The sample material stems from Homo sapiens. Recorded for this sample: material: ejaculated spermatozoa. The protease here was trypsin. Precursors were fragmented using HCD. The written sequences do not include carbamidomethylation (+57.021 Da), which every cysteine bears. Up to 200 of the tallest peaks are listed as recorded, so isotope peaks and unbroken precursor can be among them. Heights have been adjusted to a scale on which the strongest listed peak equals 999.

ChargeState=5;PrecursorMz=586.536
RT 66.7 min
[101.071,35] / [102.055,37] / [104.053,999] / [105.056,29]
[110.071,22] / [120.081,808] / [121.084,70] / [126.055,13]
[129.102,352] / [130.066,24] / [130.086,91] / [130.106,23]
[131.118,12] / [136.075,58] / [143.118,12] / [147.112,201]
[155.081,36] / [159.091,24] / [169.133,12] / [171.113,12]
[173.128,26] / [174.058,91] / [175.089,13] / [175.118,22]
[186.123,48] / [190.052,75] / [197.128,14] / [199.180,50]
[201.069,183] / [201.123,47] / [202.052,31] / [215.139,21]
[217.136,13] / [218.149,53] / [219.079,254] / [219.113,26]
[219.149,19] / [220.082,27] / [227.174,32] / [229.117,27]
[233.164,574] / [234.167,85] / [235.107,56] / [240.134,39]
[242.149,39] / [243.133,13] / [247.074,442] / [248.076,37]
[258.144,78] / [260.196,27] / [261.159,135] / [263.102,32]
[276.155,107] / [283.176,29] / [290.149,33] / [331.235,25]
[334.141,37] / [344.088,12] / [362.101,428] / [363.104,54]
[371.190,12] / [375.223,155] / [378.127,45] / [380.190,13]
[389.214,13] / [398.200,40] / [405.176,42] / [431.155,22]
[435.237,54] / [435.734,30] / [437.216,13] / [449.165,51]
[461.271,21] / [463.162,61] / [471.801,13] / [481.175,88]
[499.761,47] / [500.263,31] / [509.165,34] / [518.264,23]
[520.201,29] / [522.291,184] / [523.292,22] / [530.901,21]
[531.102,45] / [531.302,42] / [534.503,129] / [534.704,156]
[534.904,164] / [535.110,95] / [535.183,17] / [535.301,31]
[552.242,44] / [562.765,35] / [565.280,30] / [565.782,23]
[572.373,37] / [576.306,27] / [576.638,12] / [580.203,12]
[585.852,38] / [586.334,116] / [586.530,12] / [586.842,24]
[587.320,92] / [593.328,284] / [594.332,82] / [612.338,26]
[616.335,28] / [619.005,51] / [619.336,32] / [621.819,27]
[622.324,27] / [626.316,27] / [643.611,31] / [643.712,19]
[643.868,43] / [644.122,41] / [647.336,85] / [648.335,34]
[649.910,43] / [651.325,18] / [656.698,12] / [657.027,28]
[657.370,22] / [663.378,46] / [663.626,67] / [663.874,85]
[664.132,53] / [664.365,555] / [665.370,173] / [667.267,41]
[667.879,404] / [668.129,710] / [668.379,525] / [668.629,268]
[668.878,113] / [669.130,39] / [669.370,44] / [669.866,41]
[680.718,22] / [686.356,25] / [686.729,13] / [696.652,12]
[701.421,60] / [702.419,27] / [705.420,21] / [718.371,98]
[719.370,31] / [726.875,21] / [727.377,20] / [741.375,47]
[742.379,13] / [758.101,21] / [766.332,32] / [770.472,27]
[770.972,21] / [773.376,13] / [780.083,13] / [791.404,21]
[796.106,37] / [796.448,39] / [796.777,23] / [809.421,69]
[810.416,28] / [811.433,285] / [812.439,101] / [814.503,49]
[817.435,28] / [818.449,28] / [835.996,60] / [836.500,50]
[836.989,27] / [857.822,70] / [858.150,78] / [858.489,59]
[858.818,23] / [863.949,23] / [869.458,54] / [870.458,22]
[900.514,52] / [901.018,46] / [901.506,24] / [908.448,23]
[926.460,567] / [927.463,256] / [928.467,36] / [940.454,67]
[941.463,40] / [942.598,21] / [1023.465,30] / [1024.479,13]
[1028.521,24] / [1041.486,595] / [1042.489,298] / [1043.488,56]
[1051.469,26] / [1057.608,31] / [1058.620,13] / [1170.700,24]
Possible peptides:
1. FLPGKDLTEKEMIQKLDKLELQLAK - very high, 99%
Modifications: none
Elemental formula: C133H226N32O39S
Monoisotopic mass: 2927.6406 Da
Matched intensity: 31%
Bonds covered: 16 of 24
Organism: Homo sapiens
Observed mass: 2927.644 Da
Order taken from the database: F1-L2, G4-K5, D6-K10, I13-Q14, L21-Q22
Assigned peaks: immonium Q (101.071); immonium E (102.055); immonium M (104.053); immonium M iso1 (105.056); immonium F (120.081); immonium F iso1 (121.084); y1-H2O (129.102); y1-NH3 (130.086); y1-H2O iso1 (130.106); y1 (147.112); y2-NH3 (201.123); y2 (218.149); a2 (233.164); a2 iso1 (234.167); b2 (261.159); int. PGK (283.176); y3 (331.235); int. ELQ (371.190); int. PGKD (398.200); y8(2+) (471.801); y23(5+) (534.503); y23(5+) iso1 (534.704); y23(5+) iso2 (534.904); y23(5+) iso3 (535.110); y5 (572.373); parent(5+) (586.530); int. PGKDLT (612.338); y11(2+) (649.910); b12-H2O(2+) (686.356); y6 (701.421); y6 iso1 (702.419); y12-NH3(2+) (705.420); y13(2+) (770.472); y13(2+) iso1 (770.972); y20(3+) (796.106); y7 (814.503); y14(2+) (835.996); y14(2+) iso1 (836.500); y22(3+) (857.822); y22(3+) iso1 (858.150); y22(3+) iso2 (858.489); y22(3+) iso3 (858.818); y15(2+) (900.514); y15(2+) iso1 (901.018); y8 (942.598); y9 (1057.608); y9 iso1 (1058.620); y10 (1170.700)